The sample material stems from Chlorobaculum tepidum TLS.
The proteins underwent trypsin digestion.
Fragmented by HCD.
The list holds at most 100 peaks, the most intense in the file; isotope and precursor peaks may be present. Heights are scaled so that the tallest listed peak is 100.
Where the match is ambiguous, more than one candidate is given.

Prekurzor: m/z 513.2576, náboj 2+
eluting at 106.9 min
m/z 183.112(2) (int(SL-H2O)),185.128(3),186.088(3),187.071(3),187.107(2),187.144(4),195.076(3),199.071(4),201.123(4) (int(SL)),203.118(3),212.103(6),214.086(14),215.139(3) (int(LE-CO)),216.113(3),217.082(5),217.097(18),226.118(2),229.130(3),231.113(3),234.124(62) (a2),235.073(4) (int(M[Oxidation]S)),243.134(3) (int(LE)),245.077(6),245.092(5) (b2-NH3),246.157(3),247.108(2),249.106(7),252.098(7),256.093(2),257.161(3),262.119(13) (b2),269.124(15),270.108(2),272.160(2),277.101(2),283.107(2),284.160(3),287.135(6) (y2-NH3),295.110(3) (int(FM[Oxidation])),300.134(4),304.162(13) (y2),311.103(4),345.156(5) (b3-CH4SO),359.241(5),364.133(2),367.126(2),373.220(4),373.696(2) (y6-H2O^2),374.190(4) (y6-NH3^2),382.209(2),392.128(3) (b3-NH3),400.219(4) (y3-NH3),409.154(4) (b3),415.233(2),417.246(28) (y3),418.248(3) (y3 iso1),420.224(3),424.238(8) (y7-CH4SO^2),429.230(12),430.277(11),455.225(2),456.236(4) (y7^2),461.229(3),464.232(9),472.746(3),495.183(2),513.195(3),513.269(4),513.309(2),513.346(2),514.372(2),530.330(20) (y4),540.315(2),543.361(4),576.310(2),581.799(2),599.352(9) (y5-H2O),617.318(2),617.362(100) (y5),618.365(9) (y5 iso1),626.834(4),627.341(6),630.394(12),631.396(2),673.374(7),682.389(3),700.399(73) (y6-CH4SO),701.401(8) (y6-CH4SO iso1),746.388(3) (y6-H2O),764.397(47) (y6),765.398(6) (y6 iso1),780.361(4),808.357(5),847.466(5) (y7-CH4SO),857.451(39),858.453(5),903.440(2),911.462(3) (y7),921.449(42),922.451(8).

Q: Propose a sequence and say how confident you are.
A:
1. NFM[Oxidation]SLLER (very high)

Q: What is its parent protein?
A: Protein GrpE (grpE, Q8KCD7), residues 129 to 136.

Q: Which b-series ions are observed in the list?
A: b2 and b3.